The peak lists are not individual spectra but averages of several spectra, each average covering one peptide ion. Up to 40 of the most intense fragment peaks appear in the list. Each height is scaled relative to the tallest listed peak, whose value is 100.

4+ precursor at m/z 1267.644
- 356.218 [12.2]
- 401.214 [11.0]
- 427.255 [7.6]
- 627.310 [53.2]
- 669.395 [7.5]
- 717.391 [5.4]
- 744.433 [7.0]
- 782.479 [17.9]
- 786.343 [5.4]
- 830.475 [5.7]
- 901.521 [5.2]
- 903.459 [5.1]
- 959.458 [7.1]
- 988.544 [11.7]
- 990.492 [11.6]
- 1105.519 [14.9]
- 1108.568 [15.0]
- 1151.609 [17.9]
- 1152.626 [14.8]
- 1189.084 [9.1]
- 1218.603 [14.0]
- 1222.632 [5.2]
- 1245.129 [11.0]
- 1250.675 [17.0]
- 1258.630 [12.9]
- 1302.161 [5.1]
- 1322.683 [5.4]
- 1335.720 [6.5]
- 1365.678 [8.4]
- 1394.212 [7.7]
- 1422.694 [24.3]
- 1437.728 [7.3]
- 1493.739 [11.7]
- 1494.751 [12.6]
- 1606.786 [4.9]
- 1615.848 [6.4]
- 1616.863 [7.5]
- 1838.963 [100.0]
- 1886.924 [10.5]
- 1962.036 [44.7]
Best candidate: IIAVASN(+0.98)IPSDIVPDC(+57.02)TVVDLSGQILC(+57.02)PGFIDQHVHLIGGGGEAGPTTR
Certainty: uncertain
Could also be: IIAVASNIPSDIVPDC(+57.02)TVVDLSGQ(+0.98)ILC(+57.02)PGFIDQHVHLIGGGGEAGPTTR - outside chance
Assignments under the best match:
ion	m/z
y11	959.458
y14 +HLI	1322.683
y22²⁺	1108.568
y24²⁺ +LC(+57.02)	1245.129
y27²⁺ +GQI	1394.212
y28²⁺ +S	1437.728
y36³⁺	1258.630
internal VVDL	427.255

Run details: The sample was taken from Escherichia coli. Fragmentation: HCD.